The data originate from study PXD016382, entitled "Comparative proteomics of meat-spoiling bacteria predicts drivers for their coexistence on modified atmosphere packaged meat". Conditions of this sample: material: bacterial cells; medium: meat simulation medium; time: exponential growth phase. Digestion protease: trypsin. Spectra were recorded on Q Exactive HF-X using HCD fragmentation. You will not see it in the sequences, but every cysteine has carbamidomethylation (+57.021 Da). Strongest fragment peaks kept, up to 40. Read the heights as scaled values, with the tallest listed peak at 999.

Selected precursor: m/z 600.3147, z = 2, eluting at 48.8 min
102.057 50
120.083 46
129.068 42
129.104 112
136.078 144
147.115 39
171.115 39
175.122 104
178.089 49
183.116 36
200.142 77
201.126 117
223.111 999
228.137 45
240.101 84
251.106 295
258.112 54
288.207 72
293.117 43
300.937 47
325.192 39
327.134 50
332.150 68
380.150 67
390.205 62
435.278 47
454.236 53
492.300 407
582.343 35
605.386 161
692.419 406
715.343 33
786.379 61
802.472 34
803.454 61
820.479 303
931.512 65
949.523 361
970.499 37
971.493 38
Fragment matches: 102.057 [Imm-E], 120.083 [Imm-F], 136.078 [Imm-Y], 171.115 [int. IG], 175.122 [y1], 183.116 [int. SI-H2O], 201.126 [int. SI], 223.111 [a2], 240.101 [int. EQ-H2O], 251.106 [b2], 258.112 [int. EQ], 288.207 [y2], 293.117 [int. YE], 380.150 [b3], 435.278 [y3], 492.300 [y4], 605.386 [y5], 692.419 [y6], 802.472 [y7-H2O], 803.454 [y7-NH3], 820.479 [y7], 931.512 [y8-H2O], 949.523 [y8]
Best hit: SYEQSIGFLR
ID confidence: near certain
Runners-up: nothing close
Modified residues: none | Mass error: +13.8 ppm | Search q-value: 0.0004 | Species: Brochothrix thermosphacta | Precursor neutral mass: 1198.615 Da